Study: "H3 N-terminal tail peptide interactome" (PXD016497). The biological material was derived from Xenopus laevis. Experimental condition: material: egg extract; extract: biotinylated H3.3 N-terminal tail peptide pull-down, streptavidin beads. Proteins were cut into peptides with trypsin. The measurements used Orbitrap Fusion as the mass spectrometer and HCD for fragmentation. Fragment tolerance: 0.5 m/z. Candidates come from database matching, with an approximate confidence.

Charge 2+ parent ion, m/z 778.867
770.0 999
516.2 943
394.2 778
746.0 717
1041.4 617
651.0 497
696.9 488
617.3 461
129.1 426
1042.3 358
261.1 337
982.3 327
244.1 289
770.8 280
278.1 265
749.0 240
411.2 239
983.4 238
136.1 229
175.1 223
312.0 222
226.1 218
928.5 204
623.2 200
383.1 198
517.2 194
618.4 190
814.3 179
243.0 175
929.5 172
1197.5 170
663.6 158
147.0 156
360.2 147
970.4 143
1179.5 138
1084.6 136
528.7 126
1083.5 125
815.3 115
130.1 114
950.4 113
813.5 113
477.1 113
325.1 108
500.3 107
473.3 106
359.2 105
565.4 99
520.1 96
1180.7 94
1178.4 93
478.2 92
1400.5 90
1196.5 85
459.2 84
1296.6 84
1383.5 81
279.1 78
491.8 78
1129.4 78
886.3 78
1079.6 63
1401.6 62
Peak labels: {"175.1": "y1", "516.2": "y4", "394.2": "y6++", "500.3": "y8++", "623.2": "y10++", "312.0": "b3", "411.2": "b4", "1041.4": "b9", "1178.4": "b10", "982.3": "y8-NH3", "1129.4": "y9-NH3", "383.1": "a4", "770.0": "p-H2O++", "517.2": "y4 isotope", "983.4": "y8-NH3 isotope", "1042.3": "b9 isotope"}
Sequence: [Gln->pyro-Glu]-QAEVFPDRDHFGR
How sure: 0.99
Elemental formula: C69H97N21O21; Share of listed intensity explained: 40%; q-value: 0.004; Observed mass: 1555.719 Da; Stretches of unproven order: Q1-E3, P6-D7, R8-D9, F11-G12